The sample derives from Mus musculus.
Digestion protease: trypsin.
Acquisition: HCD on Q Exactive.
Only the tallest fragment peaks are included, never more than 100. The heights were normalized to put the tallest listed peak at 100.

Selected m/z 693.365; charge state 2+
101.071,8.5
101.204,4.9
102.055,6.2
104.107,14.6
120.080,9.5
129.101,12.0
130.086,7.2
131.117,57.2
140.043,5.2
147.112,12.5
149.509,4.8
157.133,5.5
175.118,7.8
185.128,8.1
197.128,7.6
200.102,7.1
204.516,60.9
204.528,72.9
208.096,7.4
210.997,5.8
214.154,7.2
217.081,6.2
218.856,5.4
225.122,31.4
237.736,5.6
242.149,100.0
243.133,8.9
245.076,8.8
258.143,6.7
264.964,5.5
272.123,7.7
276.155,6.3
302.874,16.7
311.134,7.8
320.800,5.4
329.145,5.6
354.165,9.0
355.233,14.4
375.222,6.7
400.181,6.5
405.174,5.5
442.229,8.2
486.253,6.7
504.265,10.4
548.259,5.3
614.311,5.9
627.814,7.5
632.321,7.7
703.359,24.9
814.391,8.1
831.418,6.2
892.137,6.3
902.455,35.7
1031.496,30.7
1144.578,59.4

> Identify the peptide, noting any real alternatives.
LQLEAQAQEVQ[Deamidated]K, very high, 99%

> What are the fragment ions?
- 101.07: imm. Q
- 102.06: imm. E
- 129.10: y(1)-H2O
- 130.09: y(1)-NH3
- 147.11: y(1)
- 200.10: int(AQ)
- 214.15: a(2)
- 225.12: b(2)-NH3
- 242.15: b(2)
- 243.13: int(LE)
- 258.14: y(2)-H2O
- 276.16: y(2)
- 311.13: int(EAQ-H2O)
- 329.15: int(EAQ)
- 355.23: b(3)
- 375.22: y(3)
- 400.18: int(EAQA)
- 442.23: int(QLEA)
- 486.25: y(4)-H2O
- 504.27: y(4)
- 614.31: y(5)-H2O
- 627.81: y(11)-H2O^2
- 632.32: y(5)
- 703.36: y(6)
- 814.39: y(7)-NH3
- 831.42: y(7)
- 902.46: y(8)
- 1031.50: y(9)
- 1144.58: y(10)